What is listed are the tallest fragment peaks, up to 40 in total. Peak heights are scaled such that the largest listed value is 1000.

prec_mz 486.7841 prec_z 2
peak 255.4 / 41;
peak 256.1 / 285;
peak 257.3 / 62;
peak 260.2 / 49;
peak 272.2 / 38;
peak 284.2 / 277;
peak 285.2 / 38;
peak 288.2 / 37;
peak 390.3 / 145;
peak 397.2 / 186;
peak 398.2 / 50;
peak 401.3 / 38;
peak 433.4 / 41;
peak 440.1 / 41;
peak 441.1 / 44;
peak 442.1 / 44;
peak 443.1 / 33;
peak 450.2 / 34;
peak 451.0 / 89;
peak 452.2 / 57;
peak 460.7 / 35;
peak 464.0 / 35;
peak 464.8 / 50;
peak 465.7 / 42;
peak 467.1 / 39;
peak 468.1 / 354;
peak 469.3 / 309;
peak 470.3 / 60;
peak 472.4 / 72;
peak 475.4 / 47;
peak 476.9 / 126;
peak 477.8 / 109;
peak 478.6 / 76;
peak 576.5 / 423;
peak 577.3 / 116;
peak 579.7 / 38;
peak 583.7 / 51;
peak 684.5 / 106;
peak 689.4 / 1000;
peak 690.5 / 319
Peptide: [Carbamidomethyl]-LLLWSQR
Assignment confidence: 0.85
Molecular formula: C45H73N13O11
Calculated mass: 971.5553 Da
Intensity explained: 56%
Bond coverage: 3 of 6
Precursor neutral mass: 971.554 Da
Order taken from the database: L1-L2, S5-R7
Identified fragments:
y(5)	689.4
y(4)	576.5
y(5) M+1	690.5
a(2)	256.1
b(2)	284.2
b(3)	397.2
y(3)	390.3
y(4) M+1	577.3
b(3) M+1	398.2

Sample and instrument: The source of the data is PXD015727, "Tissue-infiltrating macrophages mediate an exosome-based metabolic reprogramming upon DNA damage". The sample was prepared from Mus musculus. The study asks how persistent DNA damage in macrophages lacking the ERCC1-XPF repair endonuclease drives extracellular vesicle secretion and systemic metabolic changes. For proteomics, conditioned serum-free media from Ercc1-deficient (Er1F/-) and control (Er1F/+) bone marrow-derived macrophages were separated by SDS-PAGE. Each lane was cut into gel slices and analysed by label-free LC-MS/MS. Enzymatic digestion was performed using trypsin. Tandem mass spectra were obtained on LTQ Orbitrap. Fragments were measured at unit resolution, so match them within 0.5 m/z.